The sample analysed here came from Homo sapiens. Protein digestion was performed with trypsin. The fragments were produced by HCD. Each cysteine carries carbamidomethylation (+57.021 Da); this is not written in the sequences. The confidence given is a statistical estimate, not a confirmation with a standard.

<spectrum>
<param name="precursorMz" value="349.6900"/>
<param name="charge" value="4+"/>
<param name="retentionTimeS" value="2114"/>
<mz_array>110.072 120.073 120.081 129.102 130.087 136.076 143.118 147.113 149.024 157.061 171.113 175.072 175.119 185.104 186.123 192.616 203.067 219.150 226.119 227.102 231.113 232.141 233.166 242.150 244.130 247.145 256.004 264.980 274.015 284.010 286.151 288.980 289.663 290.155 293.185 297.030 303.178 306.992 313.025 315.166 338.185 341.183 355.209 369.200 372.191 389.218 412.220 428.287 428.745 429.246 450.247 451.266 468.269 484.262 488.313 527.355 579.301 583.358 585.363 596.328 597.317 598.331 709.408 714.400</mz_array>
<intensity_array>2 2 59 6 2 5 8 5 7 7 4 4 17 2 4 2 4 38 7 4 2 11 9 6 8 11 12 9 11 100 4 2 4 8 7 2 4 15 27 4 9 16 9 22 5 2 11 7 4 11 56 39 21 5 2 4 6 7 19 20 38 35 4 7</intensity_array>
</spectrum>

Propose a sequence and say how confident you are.
KDPAQFLQVHGR
P(correct): 0.90

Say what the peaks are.
| m/z | ion |
|---|---|
| 110.07 | Imm-H |
| 120.08 | Imm-F |
| 175.12 | y1 |
| 185.10 | y3^2 |
| 226.12 | b2-H2O |
| 227.10 | b2-NH3 |
| 232.14 | y2 |
| 244.13 | b2 |
| 290.16 | y5-NH3^2 |
| 341.18 | b3 |
| 355.21 | y6^2 |
| 369.20 | y3 |
| 389.22 | QFL internal |
| 412.22 | b4 |
| 428.75 | y7^2 |
| 468.27 | y4 |
| 484.26 | y8-NH3^2 |
| 579.30 | y5-NH3 |
| 596.33 | y5 |
| 709.41 | y6 |

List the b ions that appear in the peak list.
b2, b3 and b4.

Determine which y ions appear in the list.
y1, y2, y3, y4, y5, y6 and y7.

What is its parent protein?
CLK4-associating serine/arginine rich protein (CLASRP, Q8N2M8), residues 35 to 46.

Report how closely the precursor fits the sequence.
Using the theoretical m/z of 349.6927, one obtains an error of -7.9 ppm.